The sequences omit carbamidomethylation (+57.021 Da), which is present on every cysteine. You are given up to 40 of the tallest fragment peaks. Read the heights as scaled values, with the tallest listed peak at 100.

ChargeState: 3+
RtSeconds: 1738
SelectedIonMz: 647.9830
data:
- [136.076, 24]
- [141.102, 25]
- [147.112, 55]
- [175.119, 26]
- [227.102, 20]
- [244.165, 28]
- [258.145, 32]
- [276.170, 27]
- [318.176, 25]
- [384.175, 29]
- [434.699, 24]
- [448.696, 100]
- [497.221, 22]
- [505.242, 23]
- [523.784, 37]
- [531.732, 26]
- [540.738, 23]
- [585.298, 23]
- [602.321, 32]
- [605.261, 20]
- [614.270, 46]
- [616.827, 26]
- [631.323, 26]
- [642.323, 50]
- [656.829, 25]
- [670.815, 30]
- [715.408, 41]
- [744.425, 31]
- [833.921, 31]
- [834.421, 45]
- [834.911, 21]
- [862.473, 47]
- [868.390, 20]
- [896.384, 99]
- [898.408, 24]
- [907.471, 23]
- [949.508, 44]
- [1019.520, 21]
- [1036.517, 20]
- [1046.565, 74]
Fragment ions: 147.112 (y1+), 227.102 (internal-EP), 258.145 (y2-NH3+), 384.175 (b6++), 448.696 (b7++), 497.221 (b8++), 523.784 (y9++), 531.732 (b9-H2O++), 540.738 (b9++), 585.298 (y5-NH3+), 602.321 (y5+), 605.261 (b10-H2O++), 614.270 (b10++), 670.815 (b11++), 715.408 (y6+), 862.473 (y7+), 868.390 (a7+), 896.384 (b7+), 898.408 (b15++), 949.508 (y8+), 1046.565 (y9+)
Possible sequences:
1. HERQESEPSFLQQAQK 90%
Monoisotopic mass: 1940.9341 Da
Backbone bonds with an ion: 7 of 15
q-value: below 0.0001
Source protein: Caprin-1 dimerization domain-containing protein (A0A7M7Q8K7)
Protein positions: 163-178
Organism: Nasonia vitripennis
Observed mass: 1940.927 Da
Residues whose order the peaks leave open: H1-S6, Q12-Q15

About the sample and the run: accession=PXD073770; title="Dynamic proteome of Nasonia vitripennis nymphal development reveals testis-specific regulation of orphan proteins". Species of origin: Nasonia vitripennis. Digestion was done with trypsin. Analysis was carried out on Q Exactive HF.